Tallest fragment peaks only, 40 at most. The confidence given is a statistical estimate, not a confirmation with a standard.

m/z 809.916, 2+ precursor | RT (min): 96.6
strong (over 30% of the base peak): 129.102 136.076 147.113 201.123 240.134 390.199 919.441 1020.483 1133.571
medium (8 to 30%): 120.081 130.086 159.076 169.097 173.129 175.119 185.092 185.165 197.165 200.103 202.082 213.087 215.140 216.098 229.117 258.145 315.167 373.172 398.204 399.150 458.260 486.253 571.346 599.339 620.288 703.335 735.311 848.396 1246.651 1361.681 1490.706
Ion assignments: {"y1": 147.113, "y4": 390.199, "y6": 620.288, "y7": 735.311, "y8": 848.396, "y9": 919.441, "y10": 1020.483, "y11": 1133.571, "y12": 1246.651, "y13": 1361.681, "y14": 1490.706, "b2": 258.145, "b3": 373.172, "b4": 486.253, "b5": 599.339, "y1-H2O": 129.102, "y1-NH3": 130.086, "y3-H2O": 315.167, "b2-H2O": 240.134, "a4": 458.260, "a5": 571.346, "internal DL-CO": 201.123, "internal LT": 215.140, "internal DL": 229.117}
Candidate: KEDLLTALDTEGGEK [very high]
Formula: C68H115N17O28; Calculated monoisotopic mass: 1617.8097 Da; Share of listed intensity explained: 71%; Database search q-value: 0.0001; Protein: peptidylprolyl isomerase (cyn-15, Q9U1Q3)

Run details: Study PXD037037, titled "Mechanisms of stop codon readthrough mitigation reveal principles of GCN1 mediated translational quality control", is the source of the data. Species listed for the study: Caenorhabditis elegans and Homo sapiens. Proteolytic enzyme: trypsin. Acquired on Q Exactive HF with HCD.